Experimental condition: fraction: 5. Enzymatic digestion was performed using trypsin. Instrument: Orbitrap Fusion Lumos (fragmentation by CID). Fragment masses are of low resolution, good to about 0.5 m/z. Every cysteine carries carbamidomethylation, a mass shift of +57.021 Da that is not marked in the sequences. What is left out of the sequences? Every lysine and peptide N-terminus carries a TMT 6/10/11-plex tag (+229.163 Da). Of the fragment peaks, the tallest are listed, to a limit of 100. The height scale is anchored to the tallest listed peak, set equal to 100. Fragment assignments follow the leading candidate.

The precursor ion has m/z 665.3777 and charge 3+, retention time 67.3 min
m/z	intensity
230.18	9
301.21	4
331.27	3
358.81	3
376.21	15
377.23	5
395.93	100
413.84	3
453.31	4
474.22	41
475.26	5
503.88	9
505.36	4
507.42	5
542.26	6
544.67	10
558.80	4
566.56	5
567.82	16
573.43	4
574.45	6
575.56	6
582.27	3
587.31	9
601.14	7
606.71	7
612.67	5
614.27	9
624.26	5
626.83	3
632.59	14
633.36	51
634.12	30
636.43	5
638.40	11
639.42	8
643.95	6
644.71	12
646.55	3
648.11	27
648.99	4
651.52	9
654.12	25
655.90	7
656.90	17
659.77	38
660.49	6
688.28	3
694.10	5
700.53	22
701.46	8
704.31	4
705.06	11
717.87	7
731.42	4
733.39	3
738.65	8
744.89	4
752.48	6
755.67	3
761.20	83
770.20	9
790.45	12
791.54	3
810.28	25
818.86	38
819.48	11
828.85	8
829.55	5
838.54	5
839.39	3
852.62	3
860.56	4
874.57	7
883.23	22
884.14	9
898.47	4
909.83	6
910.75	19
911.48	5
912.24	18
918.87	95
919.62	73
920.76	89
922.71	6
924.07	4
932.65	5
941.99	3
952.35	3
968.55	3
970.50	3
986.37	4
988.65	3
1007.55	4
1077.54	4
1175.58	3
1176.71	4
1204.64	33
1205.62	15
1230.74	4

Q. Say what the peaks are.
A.
m/z 376.21: y1
m/z 733.39: y2
m/z 790.45: y3
m/z 395.93: y3++
m/z 503.88: y5++
m/z 1077.54: y6
m/z 567.82: y7++
m/z 648.11: y8++
m/z 761.20: y10++
m/z 818.86: y11++
m/z 474.22: b2
m/z 587.31: b3
m/z 700.53: b4
m/z 860.56: b5
m/z 1204.64: b9
m/z 331.27: a1
m/z 810.28: b11++ or y11-NH3++
m/z 659.77: precursor-H2O+++
m/z 475.26: b2 isotope
m/z 701.46: b4 isotope
m/z 791.54: y3 isotope
m/z 1205.62: b9 isotope

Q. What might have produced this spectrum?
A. EDLLCGATDGKK [99%]

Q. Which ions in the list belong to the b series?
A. b2, b3, b4, b5 and b9.

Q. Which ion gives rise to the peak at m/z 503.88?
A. What appears at m/z 503.88 is y5++, namely the last 5 residues (TDGKK), charge 2+.